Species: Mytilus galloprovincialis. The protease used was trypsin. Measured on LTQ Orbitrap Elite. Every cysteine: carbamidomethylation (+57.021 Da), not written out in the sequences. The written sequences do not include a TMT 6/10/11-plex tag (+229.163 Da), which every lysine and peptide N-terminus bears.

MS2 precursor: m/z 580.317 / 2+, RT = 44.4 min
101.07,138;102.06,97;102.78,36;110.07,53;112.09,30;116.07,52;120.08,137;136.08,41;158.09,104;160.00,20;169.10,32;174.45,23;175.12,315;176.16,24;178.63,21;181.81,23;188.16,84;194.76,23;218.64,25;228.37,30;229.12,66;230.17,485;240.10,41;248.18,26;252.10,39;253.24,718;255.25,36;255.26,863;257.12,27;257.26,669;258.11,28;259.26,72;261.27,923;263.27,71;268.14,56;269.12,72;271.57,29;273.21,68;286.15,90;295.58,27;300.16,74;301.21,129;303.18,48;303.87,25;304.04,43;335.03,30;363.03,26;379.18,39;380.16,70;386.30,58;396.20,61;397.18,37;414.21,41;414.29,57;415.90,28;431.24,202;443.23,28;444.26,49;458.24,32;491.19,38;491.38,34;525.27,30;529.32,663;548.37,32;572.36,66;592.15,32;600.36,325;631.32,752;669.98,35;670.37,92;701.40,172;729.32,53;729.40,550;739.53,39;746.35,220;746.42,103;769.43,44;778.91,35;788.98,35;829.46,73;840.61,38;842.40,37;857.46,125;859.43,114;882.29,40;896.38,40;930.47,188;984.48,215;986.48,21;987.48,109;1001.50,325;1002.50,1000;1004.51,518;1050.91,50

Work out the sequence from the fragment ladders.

Precursor neutral mass is 1158.619 Da (m/z 580.317, charge state 2+).

From the C-terminus, the y series, with water plus one proton (19.018) as its origin:
y1 175.12: +156.10 = R
y2 303.18: +128.06 = Q
y3 431.24: +128.06 = Q
y5 631.32: +200.08 = possibly A + E
y6 746.35: +115.03 = D
y7 859.43: +113.08 = L/I
Going from the last y ion to the whole peptide (MH+): 300.20 = A with the terminal +229.16

b series, reading in from the N-terminus, initial value a proton (1.007):
b1 301.21: +300.20 = A with the terminal +229.16
b2 414.29: +113.08 = L/I
b3 529.32: +115.03 = D
b4 600.36: +71.04 = A
b5 729.40: +129.04 = E
b6 857.46: +128.06 = Q
Gap from the last b ion to MH+ - H2O: 284.16 = possibly Q + R

So the match is ALDAEQQR, and its mass works out to 1158.620 Da. Telling L from I takes more than these masses.

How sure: 99%
Interpreted peaks: 631.32 (y5), 529.32 (b3), 729.40 (b5), 230.17 (whole tag), 600.36 (b4), 175.12 (y1), 746.35 (y6), 431.24 (y3), 701.40 (a5), 101.07 (immonium Q), 301.21 (b1), 857.46 (b6), 859.43 (y7), 158.09 (y1-NH3), 102.06 (immonium E), 286.15 (y2-NH3), 300.16 (internal LDA), 829.46 (a6), 273.21 (a1), 572.36 (a4), 386.30 (a2), 414.29 (b2), 729.32 (y6-NH3), 303.18 (y2), 414.21 (y3-NH3), 842.40 (y7-NH3), 112.09 (immonium R-NH3)